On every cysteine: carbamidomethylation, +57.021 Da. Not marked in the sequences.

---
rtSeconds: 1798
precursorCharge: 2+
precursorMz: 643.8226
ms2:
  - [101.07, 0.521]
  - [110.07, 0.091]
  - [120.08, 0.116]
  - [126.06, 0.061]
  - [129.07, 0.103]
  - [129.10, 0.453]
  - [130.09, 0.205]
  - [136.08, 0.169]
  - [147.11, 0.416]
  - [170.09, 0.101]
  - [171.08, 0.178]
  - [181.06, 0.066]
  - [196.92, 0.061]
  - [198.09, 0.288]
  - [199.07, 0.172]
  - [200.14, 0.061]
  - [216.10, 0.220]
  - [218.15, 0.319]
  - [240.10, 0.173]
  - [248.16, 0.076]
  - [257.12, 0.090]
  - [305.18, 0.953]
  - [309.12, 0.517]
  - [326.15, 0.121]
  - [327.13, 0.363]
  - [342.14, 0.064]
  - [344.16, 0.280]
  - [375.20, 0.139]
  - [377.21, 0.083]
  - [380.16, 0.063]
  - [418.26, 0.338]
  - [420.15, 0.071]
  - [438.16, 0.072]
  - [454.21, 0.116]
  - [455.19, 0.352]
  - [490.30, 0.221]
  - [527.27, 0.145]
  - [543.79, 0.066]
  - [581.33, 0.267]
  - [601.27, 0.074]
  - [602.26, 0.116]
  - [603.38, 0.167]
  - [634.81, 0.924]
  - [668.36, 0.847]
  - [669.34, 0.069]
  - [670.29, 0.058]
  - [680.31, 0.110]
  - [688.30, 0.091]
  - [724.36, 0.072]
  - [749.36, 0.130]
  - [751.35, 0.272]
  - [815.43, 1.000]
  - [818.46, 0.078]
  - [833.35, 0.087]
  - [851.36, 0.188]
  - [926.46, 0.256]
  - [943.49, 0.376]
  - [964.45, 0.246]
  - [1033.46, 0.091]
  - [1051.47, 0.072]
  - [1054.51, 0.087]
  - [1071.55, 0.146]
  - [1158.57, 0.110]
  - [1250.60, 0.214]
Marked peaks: y1 (147.11) | y2 (218.15) | y3 (305.18) | y4 (418.26) | y5 (581.33) | y6 (668.36) | y7 (815.43) | y8 (943.49) | y9 (1071.55) | b2 (216.10) | b3 (344.16) | y1-H2O (129.10) | y1-NH3 (130.09) | y2-H2O (200.14) | y8-NH3 (926.46) | y9-H2O^2 (527.27) | b2-H2O (198.09) | b2-NH3 (199.07) | b3-H2O (326.15) | b3-NH3 (327.13) | b4-H2O (454.21) | b4-NH3 (455.19) | b5-H2O (601.27) | b5-NH3 (602.26) | b6-H2O (688.30) | b7-H2O (851.36) | b8-H2O (964.45) | prec-H2O^2 (634.81) | int. QQ (257.12) | Imm-F (120.08) | Imm-Y (136.08)
Best match: QSQQFSYISAK 99%
Chemical formula: C57H87N15O19
Calculated monoisotopic mass: 1285.6303 Da
Precursor error: +0.3 ppm
Intensity explained: 69%
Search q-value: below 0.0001
Organism: Sordaria macrospora
Measured neutral mass: 1285.631 Da

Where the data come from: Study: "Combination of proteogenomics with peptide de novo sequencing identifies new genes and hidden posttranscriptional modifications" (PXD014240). This one is from Sordaria macrospora. Recorded for this sample: strain: R19027 (wild type); genotype: wild type; genome: PRJNA391581; material: mycelium; time: 7 days; medium: BMM liquid medium; method: trypsin digestion, pH 8. The proteins were cleaved with trypsin.